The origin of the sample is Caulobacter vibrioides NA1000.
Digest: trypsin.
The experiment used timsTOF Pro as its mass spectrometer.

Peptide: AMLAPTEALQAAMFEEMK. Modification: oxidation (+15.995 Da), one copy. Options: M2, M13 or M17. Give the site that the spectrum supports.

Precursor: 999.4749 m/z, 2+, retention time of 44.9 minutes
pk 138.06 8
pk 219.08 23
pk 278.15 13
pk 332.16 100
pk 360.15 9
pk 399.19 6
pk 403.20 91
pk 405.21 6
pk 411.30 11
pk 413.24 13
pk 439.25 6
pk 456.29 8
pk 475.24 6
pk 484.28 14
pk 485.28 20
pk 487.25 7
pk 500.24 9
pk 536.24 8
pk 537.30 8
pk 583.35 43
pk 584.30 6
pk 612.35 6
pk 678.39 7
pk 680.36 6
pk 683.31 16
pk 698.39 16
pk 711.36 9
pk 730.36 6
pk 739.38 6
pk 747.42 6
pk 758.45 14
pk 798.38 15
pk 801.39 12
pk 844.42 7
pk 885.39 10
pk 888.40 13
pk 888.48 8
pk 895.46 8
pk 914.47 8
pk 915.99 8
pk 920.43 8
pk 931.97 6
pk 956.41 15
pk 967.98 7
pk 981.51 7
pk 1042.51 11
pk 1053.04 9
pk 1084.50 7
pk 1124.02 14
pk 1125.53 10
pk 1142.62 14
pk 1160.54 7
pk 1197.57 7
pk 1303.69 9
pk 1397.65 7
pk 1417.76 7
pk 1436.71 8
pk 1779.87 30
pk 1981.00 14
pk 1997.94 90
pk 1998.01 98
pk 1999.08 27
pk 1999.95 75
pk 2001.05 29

Ion evidence (b3 at 332.16, b4 at 403.20 and y16 at 1779.87) fits M2, not M13. b3 at 332.16, b4 at 403.20 and y16 at 1779.87 can be explained by M2 but not by M17. M2 carries the modification: AM(+15.99)LAPTEALQAAMFEEMK.

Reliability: almost certain
Peak identities: 278.15 is y2 | 536.24 is y4 | 683.31 is y5 | 885.39 is y7 | 956.41 is y8 | 1084.50 is y9 | 1197.57 is y10 | 1397.65 is y12 | 798.38 is y14++ | 1779.87 is y16 | 219.08 is b2 | 332.16 is b3 | 403.20 is b4 | 500.24 is b5 | 801.39 is b8 | 914.47 is b9 | 1042.51 is b10 | 537.30 is b6-CH4SO | 1997.94 is p | 399.19 is internal APTE